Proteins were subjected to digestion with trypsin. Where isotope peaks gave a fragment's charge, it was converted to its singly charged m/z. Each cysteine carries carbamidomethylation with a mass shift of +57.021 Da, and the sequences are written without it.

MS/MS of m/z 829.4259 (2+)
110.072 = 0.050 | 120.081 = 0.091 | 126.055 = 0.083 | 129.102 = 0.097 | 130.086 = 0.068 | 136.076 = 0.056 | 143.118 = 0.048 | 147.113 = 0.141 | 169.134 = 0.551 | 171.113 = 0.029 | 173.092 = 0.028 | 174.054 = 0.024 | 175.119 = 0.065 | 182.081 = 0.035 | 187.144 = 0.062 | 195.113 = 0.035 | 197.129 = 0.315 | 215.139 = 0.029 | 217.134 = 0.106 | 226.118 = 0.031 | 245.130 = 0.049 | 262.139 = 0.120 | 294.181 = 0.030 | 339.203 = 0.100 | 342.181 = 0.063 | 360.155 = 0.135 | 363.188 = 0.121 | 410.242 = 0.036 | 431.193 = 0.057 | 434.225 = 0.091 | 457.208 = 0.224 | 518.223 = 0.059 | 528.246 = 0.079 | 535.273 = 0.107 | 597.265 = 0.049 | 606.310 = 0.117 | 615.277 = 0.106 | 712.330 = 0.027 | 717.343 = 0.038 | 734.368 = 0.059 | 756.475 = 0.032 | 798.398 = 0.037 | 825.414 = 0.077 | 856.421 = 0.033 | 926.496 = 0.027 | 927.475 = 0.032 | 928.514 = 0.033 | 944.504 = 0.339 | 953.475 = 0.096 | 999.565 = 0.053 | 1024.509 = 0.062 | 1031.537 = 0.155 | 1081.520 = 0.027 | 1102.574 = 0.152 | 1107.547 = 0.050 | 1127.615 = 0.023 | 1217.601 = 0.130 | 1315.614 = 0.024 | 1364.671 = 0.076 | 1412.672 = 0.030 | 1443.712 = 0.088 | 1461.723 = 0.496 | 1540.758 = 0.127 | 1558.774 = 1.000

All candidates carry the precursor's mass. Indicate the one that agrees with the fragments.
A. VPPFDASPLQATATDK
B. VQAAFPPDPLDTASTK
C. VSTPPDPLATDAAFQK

Answer: A

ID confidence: 99%
Ions assigned: 147.113: y1, 262.139: y2, 363.188: y3, 434.225: y4, 535.273: y5, 606.310: y6, 734.368: y7, 944.504: y9, 1031.537: y10, 1102.574: y11, 1217.601: y12, 1364.671: y13, 1461.723: y14, 1558.774: y15, 197.129: b2, 294.181: b3, 129.102: y1-H2O, 130.086: y1-NH3, 717.343: y7-NH3, 926.496: y9-H2O, 927.475: y9-NH3, 1443.712: y14-H2O, 1540.758: y15-H2O, 169.134: a2, 173.092: internal AT, 195.113: internal PP, 217.134: internal PF-CO, 245.130: internal PF, 339.203: internal PLQ, 342.181: internal PPF, 360.155: internal PFD, 410.242: internal PLQA, 431.193: internal PFDA, 457.208: internal PPFD, 518.223: internal PFDAS, 528.246: internal PPFDA, 615.277: internal PPFDAS, 120.081: Imm-F